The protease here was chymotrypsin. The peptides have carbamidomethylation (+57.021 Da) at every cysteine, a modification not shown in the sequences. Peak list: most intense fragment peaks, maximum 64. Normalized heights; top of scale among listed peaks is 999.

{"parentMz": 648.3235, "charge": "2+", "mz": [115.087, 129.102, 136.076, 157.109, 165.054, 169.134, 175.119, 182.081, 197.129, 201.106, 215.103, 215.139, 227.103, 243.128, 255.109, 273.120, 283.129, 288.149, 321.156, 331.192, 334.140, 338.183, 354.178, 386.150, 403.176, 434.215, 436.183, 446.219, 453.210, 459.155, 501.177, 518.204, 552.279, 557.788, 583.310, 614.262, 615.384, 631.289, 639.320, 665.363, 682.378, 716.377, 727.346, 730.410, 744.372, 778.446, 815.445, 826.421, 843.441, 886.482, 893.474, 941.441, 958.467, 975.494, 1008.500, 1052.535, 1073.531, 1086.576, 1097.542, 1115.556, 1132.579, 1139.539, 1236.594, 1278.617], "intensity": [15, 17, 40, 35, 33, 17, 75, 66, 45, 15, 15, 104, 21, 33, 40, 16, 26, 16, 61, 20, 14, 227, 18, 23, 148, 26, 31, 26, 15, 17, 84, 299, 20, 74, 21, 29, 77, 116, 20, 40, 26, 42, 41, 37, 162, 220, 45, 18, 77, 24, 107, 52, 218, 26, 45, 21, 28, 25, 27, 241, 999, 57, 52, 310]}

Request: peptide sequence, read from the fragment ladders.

Precursor m/z 648.3235, charge 2+, neutral mass 1294.632 Da.

y-ion series, C-terminus onward, starting at 19.018 (water plus a proton):
y1 182.081: +163.063 = Y
y2 338.183: +156.102 = R
y3 453.210: +115.027 = D
y4 552.279: +99.069 = V
y5 665.363: +113.084 = L/I
y6 778.446: +113.083 = L/I
y7 893.474: +115.028 = D
y8 1008.500: +115.026 = D
y9 1139.539: +131.039 = M
From the last y ion up to MH+: 156.10 = R

Take a proton (1.007) as the start and read the b series from the N-terminus:
b2 288.149: +287.142 = a gap (could be M + R, or T + W, in either order)
b3 403.176: +115.027 = D
b4 518.204: +115.028 = D
b5 631.289: +113.085 = L/I
b6 744.372: +113.083 = L/I
b7 843.441: +99.069 = V
b8 958.467: +115.026 = D
Beyond the last b ion, up to the whole peptide (MH+, less water): 319.16 = a gap (could be R + Y, in either order)

The spectrum is assigned to RMDDILVDRY, calculated mass 1294.634 Da. The steps do not tell L from I, so the letters chosen there are not shown by the ladders.

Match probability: 99%
Ion assignments:
- y1, 182.081
- y2, 338.183
- y3, 453.210
- y4, 552.279
- y5, 665.363
- y6, 778.446
- y7, 893.474
- y8, 1008.500
- y9, 1139.539
- b2, 288.149
- b3, 403.176
- b4, 518.204
- b5, 631.289
- b6, 744.372
- b7, 843.441
- b8, 958.467
- b9(2+), 557.788
- y2-NH3, 321.156
- y3-NH3, 436.183
- b3-NH3, 386.150
- b4-NH3, 501.177
- b5-NH3, 614.262
- b6-NH3, 727.346
- b7-NH3, 826.421
- b8-NH3, 941.441
- b9-NH3, 1097.542
- a6, 716.377
- a7, 815.445
- prec-H2O(2+), 639.320
- internal-VD, 215.103
- imm. Y, 136.076